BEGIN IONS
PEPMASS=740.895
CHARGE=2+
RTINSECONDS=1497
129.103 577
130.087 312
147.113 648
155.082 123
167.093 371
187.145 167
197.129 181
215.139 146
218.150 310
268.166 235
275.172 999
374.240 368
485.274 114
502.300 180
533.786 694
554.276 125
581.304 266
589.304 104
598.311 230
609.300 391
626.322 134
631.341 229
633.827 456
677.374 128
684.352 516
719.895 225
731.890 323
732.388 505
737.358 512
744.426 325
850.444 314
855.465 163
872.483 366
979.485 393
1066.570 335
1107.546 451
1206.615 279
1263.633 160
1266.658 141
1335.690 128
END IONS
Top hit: LTAEH(+57.02)QIEQVGAK
Confidence in the match: good, 90%
Modified residues: carbamidomethylation on H5 | Molecular formula: C63H105N19O22 | Theoretical neutral mass: 1479.7682 Da | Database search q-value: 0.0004 | Precursor neutral mass: 1479.775 Da | Order not shown by the fragments: none
Labelled peaks:
y1: 147.11
y2: 218.15
y3: 275.17
y4: 374.24
y5: 502.30
y6: 631.34
y7: 744.43
y8: 872.48
y9: 1066.57
y9(2+): 533.79
y10(2+): 598.31
y11: 1266.66
y11(2+): 633.83
y12(2+): 684.35
b2: 215.14
b5: 609.30
b6: 737.36
b7: 850.44
b8: 979.49
b9: 1107.55
b9(2+): 554.28
b10: 1206.62
b11: 1263.63
y1-H2O: 129.10
y1-NH3: 130.09
y5-NH3: 485.27
y8-NH3: 855.47
y10-H2O(2+): 589.30
b2-H2O: 197.13
b3-H2O: 268.17
a2: 187.15
a5: 581.30
p-H2O(2+): 731.89
p-H2O(2+) 13C: 732.39

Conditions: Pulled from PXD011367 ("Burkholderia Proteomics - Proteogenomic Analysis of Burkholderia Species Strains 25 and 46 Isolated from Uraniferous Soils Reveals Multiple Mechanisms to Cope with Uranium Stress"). Material from Burkholderia sp. H5.7(2011) was analysed. The sample: strain: SRS-46; genome: SAMN08567954; material: cells; treatment: untreated (no uranium); dose: 0 µM uranium; time: 1 day; medium: 4 M medium with 0.04% yeast extract. Peptides were generated by digestion with trypsin. Which instrument? Q Exactive.